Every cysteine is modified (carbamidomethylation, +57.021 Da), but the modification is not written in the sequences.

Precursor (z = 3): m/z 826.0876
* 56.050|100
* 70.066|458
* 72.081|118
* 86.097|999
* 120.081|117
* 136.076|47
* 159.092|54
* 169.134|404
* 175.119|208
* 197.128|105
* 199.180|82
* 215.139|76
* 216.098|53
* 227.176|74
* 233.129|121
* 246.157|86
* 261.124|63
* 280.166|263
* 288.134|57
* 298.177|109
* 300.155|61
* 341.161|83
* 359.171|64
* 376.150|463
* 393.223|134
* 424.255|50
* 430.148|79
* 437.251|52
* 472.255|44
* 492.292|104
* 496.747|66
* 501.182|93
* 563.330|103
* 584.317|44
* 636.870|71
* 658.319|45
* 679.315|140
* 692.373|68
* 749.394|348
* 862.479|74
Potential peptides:
* WTAIDALDNGM[Oxidation]PVTLIGEAVFAR (prob. 0.99)
Bonds covered: 13 of 22 | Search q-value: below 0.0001 | Protein match: 6-phosphogluconate dehydrogenase, decarboxylating (CNAG_07561, J9VI11) | Protein positions: 267-289 | Residues whose order the peaks leave open: W1-T2, D5-A6, L7-M11, P12-L15
Peaks accounted for: immonium P (70.066); immonium V (72.081); immonium L/I (86.097); immonium F (120.081); immonium W (159.092); int(PV-CO) (169.134); y1 (175.119); int(PV) (197.128); int(LI-CO) (199.180); int(TL) (215.139); int(LI) (227.176); y2 (246.157); int(PVT-H2O) (280.166); b2 (288.134); int(PVT) (298.177); int(AID) (300.155); b3-H2O (341.161); b3 (359.171); y3 (393.223); b4 (472.255); y4 (492.292); y5 (563.330); y12++ (636.870); b6 (658.319); y6 (692.373); y7 (749.394); y8 (862.479)

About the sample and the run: Organism: Cryptococcus neoformans VNI. Sample conditions: strain: clinical isolate 2807 (VNI); material: cytoplasmic protein extract of yeast cells; medium: minimal medium. The protease used was trypsin. Data acquired on Q Exactive HF.